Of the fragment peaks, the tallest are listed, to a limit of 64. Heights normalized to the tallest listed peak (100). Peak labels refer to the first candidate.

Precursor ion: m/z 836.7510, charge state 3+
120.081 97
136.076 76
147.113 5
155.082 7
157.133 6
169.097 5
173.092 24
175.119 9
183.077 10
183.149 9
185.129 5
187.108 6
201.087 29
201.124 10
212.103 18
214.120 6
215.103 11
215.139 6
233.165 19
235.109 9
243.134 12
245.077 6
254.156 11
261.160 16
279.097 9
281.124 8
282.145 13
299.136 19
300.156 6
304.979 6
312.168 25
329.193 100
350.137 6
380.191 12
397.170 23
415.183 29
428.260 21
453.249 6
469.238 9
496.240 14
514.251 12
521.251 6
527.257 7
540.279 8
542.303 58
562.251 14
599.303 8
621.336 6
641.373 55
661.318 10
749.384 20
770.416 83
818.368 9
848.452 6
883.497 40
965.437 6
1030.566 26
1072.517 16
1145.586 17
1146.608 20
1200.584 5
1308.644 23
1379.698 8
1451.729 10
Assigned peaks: 329.193 y3 | 428.260 y4 | 542.303 y5 | 641.373 y6 | 770.416 y7 | 883.497 y8 | 1030.566 y9 | 1145.586 y10 | 1308.644 y11 | 1379.698 y12 | 201.087 b2 | 300.156 b3 | 415.183 b4 | 514.251 b5 | 661.318 b6 | 1200.584 b12 | 312.168 y3-NH3 | 183.077 b2-H2O | 282.145 b3-H2O | 397.170 b4-H2O | 496.240 b5-H2O | 173.092 a2 | 169.097 internal SV-H2O | 187.108 internal SV | 212.103 internal PN | 214.120 internal VN | 215.103 internal VD | 215.139 internal LE-CO | 233.165 internal FL-CO | 235.109 internal AY | 243.134 internal LE | 261.160 internal FL | 279.097 internal YD | 281.124 internal PNS-H2O | 299.136 internal PNS | 350.137 internal AYD | 469.238 internal PNSVA | 540.279 internal PNSVAA | 120.081 F immonium | 136.076 Y immonium
What it could be: {"EAVDVFPNSVAAYDFLEVNVPRG": "99%"}
Modified residues: none
Formula: C114H170N28O36
Precursor mass error: -0.8 ppm
Explained intensity: 82%
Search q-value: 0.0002
Protein: Ribonuclease Z (rnz, P54548)
Residues: 285-307
Species: Bacillus subtilis
Neutral mass: 2507.231 Da
Stretches of unproven order: E1-A2, P7-A11, P21-G23

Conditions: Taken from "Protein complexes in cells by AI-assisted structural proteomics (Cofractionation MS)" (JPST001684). Organism: Bacillus subtilis subsp. subtilis str. 168. Sample details: strain: 168. Enzyme: trypsin. What were the spectra measured on? Q Exactive.